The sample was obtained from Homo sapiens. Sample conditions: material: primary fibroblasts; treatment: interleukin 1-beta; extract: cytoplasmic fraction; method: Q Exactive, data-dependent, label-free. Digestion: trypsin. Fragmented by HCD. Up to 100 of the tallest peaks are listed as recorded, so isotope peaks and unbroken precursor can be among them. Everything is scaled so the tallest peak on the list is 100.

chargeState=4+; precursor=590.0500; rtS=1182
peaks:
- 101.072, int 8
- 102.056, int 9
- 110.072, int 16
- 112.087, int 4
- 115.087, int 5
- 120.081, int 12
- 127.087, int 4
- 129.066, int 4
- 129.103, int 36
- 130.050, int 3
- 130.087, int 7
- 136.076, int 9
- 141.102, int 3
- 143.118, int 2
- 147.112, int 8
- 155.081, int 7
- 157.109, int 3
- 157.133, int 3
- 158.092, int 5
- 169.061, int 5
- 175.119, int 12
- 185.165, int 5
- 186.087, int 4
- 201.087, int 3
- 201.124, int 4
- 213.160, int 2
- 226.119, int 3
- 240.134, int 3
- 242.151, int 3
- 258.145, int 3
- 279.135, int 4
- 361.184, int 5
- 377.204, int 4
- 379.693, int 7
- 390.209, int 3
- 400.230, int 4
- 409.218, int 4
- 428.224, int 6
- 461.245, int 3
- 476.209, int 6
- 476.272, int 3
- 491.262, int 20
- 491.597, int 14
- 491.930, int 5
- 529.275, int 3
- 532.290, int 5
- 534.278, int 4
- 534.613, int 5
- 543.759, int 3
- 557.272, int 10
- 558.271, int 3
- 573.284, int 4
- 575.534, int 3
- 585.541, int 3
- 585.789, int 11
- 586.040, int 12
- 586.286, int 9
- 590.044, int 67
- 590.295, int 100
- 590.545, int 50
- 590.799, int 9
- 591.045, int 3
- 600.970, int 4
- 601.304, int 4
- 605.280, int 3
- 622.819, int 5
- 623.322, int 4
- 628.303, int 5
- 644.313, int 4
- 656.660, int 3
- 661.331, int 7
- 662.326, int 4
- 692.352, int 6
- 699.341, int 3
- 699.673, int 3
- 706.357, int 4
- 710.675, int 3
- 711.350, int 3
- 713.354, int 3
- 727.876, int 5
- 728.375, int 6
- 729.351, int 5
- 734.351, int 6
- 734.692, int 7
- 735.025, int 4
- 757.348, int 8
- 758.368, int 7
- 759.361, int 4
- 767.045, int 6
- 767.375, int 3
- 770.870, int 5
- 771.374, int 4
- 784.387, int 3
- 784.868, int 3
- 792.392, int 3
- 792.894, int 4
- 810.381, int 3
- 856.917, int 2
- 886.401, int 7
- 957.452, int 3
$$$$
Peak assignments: 590.295 p(4+) M+1, 590.044 p(4+), 590.545 p(4+) M+2, 491.262 y13(3+), 491.597 y13(3+) M+1, 586.040 p-NH3(4+) M+1, 175.119 y1, 585.789 p-NH3(4+), 557.272 b5, 102.056 imm E, 586.286 p-NH3(4+) M+2, 590.799 p(4+) M+3, 757.348 b7, 101.072 imm Q, 886.401 b8, 661.331 y6, 734.692 y20(3+) M+1, 728.375 y13-NH3(2+) M+1, 692.352 y12-NH3(2+), 734.351 y20(3+), 428.224 b4, 534.613 y14(3+) M+1, 491.930 y13(3+) M+2, 770.870 b14(2+), 727.876 y13-NH3(2+), 532.290 y5, 158.092 y1-NH3, 622.819 y11(2+), 729.351 a7, 628.303 b6, 400.230 a4, 112.087 imm R-NH3, 771.374 b14(2+) M+1, 409.218 y7(2+), 792.894 y14-NH3(2+) M+1, 601.304 y16(3+) M+1, 600.970 y16(3+), 534.278 y14(3+), 662.326 b12-NH3(2+), 573.284 y10(2+), 279.135 b5(2+), 706.357 b13(2+), 735.025 y20(3+) M+2, 623.322 y11(2+) M+1, 699.673 b19(3+) M+1, 792.392 y14-NH3(2+), 699.341 b19(3+), 710.675 y19(3+), 529.275 a5, 461.245 y4, 390.209 y3, 558.271 b5 M+1, 656.660 b18(3+), 157.109 y1-H2O, 585.541 p-H2O(4+), 856.917 y15-NH3(2+)
Putative peptide: RAAEEAEEARVQAEREAAQSR (very likely)
Formula: C93H157N35O37 | Calculated mass: 2356.1480 Da | Mass error: +9.7 ppm | Matched intensity: 69% | Backbone bonds with an ion: 17 of 20 | Neutral mass: 2356.171 Da | Order not fixed by the main ion series: A3-E4, A9-R10, Q12-A13